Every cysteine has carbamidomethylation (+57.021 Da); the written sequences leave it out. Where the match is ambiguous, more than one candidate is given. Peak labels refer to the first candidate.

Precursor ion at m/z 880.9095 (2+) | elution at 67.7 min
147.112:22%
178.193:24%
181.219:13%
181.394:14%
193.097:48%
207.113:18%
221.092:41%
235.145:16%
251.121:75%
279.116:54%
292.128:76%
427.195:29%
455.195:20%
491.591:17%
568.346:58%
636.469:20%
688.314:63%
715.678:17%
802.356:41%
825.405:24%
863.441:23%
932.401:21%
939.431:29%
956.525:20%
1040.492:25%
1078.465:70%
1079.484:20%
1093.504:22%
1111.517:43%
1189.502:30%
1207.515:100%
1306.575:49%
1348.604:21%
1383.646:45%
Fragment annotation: 147.11 (y1), 251.12 (a2), 279.12 (b2), 825.41 (y7), 939.43 (y8), 1040.49 (y9), 1093.50 (y10-H2O), 1111.52 (y10), 1383.65 (y13)
Plausible peptides:
#1 MFVGSQATNYGEDLTK | 0.90
PTMs: none
Share of listed intensity explained: 28%
Protein's organism: Homo sapiens
Termini: one end was not made by the enzyme
Order not shown by the fragments: M1-F2, G4-Q6, Y10-T15

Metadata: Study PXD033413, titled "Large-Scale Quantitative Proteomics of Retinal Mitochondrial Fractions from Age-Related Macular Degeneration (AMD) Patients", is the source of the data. Taxon: Homo sapiens. Recorded for this sample: material: retinal pigment epithelium, organelle-enriched fraction; clinical group: no AMD (Minnesota Grading System stage 1). The proteins were cleaved with trypsin. Measurements were performed with Orbitrap Fusion Lumos as the instrument.